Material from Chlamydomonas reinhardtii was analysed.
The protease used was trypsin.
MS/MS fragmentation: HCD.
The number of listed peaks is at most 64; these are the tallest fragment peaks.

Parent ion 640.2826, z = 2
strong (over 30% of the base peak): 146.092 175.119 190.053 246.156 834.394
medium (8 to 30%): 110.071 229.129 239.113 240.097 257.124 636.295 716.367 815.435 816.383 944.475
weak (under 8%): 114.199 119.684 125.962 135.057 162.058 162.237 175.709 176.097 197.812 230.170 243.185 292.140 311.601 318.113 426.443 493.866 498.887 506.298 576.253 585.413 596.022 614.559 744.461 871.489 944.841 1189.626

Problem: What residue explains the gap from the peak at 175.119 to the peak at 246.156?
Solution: The two peaks differ by 71.037; this matches alanine (A), residue mass 71.037.

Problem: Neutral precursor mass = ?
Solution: The calculation (m/z − 1.00728) × 2 returns 1278.551 Da.

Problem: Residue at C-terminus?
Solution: Arginine [R].

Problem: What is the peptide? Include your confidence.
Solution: [Acetyl]-M[Oxidation]QQPTSSTDAR - 0.99

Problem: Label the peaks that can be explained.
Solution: y2+ at 246.16; y8+ at 834.39; b1+ at 190.05; y1+ at 175.12; int. QQ at 257.12; y6+ at 636.30; y8-H2O+ at 816.38; y2-NH3+ at 229.13; a1+ at 162.06; b2+ at 318.11